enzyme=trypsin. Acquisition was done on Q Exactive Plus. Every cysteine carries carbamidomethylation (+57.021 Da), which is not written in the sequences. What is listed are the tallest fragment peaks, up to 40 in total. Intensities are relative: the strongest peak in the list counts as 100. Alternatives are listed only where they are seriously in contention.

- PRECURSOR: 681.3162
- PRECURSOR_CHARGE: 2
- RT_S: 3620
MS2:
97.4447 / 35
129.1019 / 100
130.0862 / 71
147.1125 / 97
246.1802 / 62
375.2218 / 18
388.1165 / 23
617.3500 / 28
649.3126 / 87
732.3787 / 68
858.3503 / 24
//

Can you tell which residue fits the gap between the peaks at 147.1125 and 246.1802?
The separation is 99.0677, consistent with valine (V) at residue mass 99.0684.

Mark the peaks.
| m/z | ion |
|---|---|
| 147.1125 | y1 +K |
| 246.1802 | y2 +V |
| 375.2218 | y3 +E |
| 617.3500 | y5 +LE |
| 732.3787 | y6 +D |
| 388.1165 | b3 +[-17.0265]-QEM[+15.9949] |
| 129.1019 | y1-H2O |
| 130.0862 | y1-NH3 |
| 649.3126 | precursor-CH4SO++ |

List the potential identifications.
  [-17.0265]-QEM[+15.9949]NKDLEEVK (confidence 99%)

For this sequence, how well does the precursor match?
Compared with the calculated m/z (681.3163), the error amounts to -0.1 ppm.